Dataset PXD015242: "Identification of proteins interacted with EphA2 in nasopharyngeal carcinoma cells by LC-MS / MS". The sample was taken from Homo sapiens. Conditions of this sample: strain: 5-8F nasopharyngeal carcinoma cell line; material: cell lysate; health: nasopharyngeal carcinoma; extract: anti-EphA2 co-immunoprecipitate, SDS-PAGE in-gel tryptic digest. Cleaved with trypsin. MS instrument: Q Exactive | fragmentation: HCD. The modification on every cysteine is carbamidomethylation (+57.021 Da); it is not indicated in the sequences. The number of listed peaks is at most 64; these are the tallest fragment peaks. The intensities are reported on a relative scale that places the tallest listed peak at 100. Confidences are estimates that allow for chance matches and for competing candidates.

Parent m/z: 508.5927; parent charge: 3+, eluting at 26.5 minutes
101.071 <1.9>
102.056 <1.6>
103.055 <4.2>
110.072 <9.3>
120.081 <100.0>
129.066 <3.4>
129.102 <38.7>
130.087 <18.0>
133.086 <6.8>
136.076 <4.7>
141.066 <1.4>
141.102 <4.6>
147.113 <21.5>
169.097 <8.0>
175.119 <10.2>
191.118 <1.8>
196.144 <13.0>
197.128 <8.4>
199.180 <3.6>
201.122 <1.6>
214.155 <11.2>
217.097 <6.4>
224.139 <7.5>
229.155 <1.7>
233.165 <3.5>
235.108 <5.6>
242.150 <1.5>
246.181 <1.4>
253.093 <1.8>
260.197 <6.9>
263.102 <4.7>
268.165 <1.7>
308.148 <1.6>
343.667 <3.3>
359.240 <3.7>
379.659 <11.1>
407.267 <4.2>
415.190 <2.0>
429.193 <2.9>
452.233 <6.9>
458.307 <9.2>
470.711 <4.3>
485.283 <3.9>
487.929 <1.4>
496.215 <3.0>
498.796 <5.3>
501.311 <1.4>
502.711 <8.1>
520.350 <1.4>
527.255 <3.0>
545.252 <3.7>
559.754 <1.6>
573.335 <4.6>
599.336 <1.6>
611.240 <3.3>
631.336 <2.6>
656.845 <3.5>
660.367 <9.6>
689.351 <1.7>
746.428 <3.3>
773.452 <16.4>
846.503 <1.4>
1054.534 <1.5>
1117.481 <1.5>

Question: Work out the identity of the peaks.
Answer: 120.08 [immonium F]; 129.10 [y1-H2O]; 147.11 [y1]; 130.09 [y1-NH3]; 379.66 [b6++]; 110.07 [immonium H]; 502.71 [b8++]; 260.20 [y2]; 235.11 [a2]; 263.10 [b2]; 407.27 [y3]; 496.22 [DKDH internal]; 429.19 [b7++]; 631.34 [y10++]; 253.09 [DH internal]; 599.34 [y10-CH4SO++]; 520.35 [y4]

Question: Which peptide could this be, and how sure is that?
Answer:
- FDKDHDVM(ox)LFLK	very strong
Likely co-fragmented peptide: QILSDVAIR/2 at m/z 507.80, with 175.12 [y1]; 242.15 [b2]; 359.24 [y3]; 458.31 [y4]; 573.34 [y5]; 660.37 [y6]; 773.45 [y7]